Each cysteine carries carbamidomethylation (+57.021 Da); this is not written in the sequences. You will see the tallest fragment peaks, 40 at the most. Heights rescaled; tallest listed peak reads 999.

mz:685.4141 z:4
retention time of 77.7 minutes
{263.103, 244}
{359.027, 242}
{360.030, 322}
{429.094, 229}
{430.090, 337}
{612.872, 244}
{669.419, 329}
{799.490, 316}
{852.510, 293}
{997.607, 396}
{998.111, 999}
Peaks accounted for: [(612.872, "y11 2+"), (669.419, "y12 2+"), (799.490, "y14 2+"), (997.607, "y18 2+")]
Best candidate: AIFDLGKPTVVFLLNGRPLSINLLK
Estimated confidence: 60%
Neutral mass: 2737.627 Da

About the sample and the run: Biological source: Caulobacter vibrioides. The sample: strain: NA1000 derivative; material: cells; extract: anti-FLAG co-immunoprecipitation after formaldehyde crosslinking. Enzymatic digestion was performed using trypsin. The spectra come from Q Exactive Plus, and fragmentation was by HCD.